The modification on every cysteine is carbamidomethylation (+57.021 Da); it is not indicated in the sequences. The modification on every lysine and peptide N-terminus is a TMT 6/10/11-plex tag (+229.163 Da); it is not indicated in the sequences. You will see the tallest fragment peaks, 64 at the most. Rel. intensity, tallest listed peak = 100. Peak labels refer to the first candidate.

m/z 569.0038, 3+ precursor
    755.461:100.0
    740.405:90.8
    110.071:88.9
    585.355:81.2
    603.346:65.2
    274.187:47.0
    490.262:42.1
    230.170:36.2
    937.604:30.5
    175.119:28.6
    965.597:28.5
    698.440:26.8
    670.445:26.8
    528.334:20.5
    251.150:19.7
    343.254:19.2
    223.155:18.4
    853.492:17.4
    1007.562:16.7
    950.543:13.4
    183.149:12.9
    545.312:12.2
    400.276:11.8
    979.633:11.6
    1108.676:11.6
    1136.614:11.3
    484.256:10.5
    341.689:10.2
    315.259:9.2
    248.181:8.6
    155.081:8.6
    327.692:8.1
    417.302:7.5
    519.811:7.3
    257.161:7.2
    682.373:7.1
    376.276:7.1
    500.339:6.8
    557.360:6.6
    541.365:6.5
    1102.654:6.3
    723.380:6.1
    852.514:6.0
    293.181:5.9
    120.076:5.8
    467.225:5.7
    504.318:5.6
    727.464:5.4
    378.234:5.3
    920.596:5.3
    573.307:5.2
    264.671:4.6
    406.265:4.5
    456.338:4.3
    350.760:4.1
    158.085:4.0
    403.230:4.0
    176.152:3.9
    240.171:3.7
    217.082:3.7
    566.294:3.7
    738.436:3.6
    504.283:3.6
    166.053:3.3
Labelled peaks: 110.071 (imm(H)), 155.081 (internal GP), 175.119 (y1), 217.082 (internal SE), 223.155 (internal IH-CO), 230.170 (intact tag), 251.150 (internal IH), 257.161 (y2-NH3), 274.187 (y2), 315.259 (a1), 343.254 (b1), 400.276 (b2), 403.230 (y3), 467.225 (internal HLSE), 490.262 (y4), 500.339 (a3), 504.283 (y9²⁺), 528.334 (b3), 557.360 (a4), 585.355 (b4), 603.346 (y5), 670.445 (a5), 698.440 (b5), 723.380 (y6-NH3), 727.464 (a6), 738.436 (b6-NH3), 740.405 (y6), 755.461 (b6), 852.514 (b7), 853.492 (y7), 937.604 (a8), 950.543 (y8), 965.597 (b8), 1007.562 (y9), 1102.654 (b9)
Proposed peptides:
1. LGQGLGPIHLSEVR - near certain
Molecular formula: C73[13C]4H130N21[15N]O21; Theoretical neutral mass: 1703.9885 Da; Bond coverage: 13 of 13; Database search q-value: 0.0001; Precursor neutral mass: 1703.990 Da

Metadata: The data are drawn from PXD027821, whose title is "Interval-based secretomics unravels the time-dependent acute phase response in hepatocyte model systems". The analysed material came from Homo sapiens. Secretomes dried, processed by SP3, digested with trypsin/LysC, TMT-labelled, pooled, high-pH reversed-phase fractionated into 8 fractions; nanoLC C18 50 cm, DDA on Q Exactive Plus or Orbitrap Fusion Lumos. Conditions of this sample: material: secretome (cell culture supernatant). The digestion used trypsin.